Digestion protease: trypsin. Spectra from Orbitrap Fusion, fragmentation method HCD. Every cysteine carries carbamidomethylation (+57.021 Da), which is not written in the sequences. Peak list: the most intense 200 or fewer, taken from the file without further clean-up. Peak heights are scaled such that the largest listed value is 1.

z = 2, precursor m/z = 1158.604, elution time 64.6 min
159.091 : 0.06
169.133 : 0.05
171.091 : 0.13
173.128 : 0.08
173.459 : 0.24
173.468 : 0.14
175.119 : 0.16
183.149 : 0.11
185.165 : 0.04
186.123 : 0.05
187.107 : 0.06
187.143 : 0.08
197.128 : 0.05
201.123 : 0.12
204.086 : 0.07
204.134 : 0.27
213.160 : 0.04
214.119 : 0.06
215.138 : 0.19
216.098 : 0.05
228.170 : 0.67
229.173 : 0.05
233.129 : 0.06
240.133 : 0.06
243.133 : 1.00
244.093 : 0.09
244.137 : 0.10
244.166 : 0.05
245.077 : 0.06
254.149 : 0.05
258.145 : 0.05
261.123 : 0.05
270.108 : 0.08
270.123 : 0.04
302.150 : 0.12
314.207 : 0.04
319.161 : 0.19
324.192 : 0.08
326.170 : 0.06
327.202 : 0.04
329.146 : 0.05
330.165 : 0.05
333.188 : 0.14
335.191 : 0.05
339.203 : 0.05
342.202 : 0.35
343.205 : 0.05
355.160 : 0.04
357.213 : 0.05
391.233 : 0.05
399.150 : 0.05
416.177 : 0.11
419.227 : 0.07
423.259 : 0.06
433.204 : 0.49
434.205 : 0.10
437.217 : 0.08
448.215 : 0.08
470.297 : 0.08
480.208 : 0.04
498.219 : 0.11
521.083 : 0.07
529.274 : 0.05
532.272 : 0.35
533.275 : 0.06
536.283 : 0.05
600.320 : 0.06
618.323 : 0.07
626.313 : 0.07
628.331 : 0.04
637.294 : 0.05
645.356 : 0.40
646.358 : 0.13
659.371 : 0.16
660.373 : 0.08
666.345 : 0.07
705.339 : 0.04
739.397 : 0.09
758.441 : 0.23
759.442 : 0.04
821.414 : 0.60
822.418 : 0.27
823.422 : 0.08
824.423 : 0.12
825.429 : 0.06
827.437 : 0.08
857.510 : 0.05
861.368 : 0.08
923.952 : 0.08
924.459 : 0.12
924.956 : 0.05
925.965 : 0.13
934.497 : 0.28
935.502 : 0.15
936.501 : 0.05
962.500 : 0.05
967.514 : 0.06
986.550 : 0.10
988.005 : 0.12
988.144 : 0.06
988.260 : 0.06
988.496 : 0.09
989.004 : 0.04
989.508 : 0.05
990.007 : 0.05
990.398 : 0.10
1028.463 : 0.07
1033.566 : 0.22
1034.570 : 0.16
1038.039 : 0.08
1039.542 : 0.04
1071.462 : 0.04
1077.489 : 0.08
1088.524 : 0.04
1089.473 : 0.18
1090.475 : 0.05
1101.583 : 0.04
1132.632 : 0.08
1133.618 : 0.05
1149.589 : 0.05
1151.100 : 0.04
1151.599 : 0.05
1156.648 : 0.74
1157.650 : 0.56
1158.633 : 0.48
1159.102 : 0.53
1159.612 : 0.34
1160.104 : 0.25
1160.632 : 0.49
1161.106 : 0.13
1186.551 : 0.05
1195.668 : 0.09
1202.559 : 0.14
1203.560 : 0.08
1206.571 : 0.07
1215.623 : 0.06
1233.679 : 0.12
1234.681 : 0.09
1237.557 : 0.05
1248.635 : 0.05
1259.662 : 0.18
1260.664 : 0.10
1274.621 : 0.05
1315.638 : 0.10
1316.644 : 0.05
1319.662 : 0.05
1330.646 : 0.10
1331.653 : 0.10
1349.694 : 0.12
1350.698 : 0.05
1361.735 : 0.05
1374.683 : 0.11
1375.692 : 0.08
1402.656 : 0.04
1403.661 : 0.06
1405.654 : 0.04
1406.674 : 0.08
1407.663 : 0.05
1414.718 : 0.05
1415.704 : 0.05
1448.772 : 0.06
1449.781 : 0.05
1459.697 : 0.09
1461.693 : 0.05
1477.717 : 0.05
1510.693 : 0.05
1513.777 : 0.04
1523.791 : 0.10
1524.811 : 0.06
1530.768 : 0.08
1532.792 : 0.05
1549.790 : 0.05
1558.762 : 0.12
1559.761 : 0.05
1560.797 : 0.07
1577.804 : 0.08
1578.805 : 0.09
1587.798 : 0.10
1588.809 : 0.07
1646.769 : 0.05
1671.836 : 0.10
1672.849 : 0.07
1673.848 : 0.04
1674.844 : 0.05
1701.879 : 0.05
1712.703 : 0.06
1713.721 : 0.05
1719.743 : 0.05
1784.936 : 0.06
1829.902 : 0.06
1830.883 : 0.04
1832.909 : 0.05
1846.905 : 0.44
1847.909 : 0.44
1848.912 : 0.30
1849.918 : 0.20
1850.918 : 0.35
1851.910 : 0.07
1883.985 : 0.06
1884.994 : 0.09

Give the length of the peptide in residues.
Residue count: 21.

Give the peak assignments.
204.13: y2 +GK, 319.16: y3 +D, 433.20: y4 +N, 532.27: y5 +V, 645.36: y6 +L, 758.44: y7 +I, 857.51: y8 +V, 986.55: y9 +E, 1101.58: y10 +D, 1248.64: y11 +F, 1349.69: y12 +T, 1448.77: y13 +V, 1577.80: y14 +E, 1846.91: y17 +PGD, 923.95: y17++, 988.01: y18++ +K, 243.13: b2 +LE, 342.20: b3 +V, 470.30: b4 +K, 739.40: b7 +PGD, 967.51: b9 +EV, 1215.62: b11 +TF, 1330.65: b12 +D, 1459.70: b13 +E, 1558.76: b14 +V, 1671.84: b15 +I, 1784.94: b16 +L, 1883.99: b17 +V, 186.12: y2-H2O, 187.11: y2-NH3, 416.18: y4-NH3, 628.33: y6-NH3, 666.35: y12-H2O++, 324.19: b3-H2O, 215.14: a2, 314.21: a3, 1530.77: a14, 1149.59: prec-H2O++, 270.11: internal PGD, 327.20: internal LVN, 329.15: internal VND, 330.17: internal EVT, 339.20: internal EVK-H2O, 357.21: internal EVK, 399.15: internal PGDE, 498.22: internal PGDEV, 244.14: b2 iso1, 343.21: b3 iso1, 434.21: y4 iso1, 533.28: y5 iso1, 646.36: y6 iso1, 759.44: y7 iso1, 924.46: y17++ iso1, 924.96: y17++ iso2, 1331.65: b12 iso1, 1350.70: y12 iso1, 1449.78: y13 iso1, 1559.76: b14 iso1, 1578.81: y14 iso1, 1672.85: b15 iso1, 1673.85: b15 iso2, 1674.84: b15 iso3, 1847.91: y17 iso1, 1848.91: y17 iso2, 1849.92: y17 iso3, 1884.99: b17 iso1

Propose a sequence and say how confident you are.
LEVKPGDEVTFDEVILVNDGK, probability 99%

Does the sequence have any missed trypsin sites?
There are none.

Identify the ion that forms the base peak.
m/z 243.133, ion b2, the first 2 residues (LE), charge 1+.

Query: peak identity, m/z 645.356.
m/z 645.356 is labelled y6, which refers to the last 6 residues (LVNDGK), charge 1+.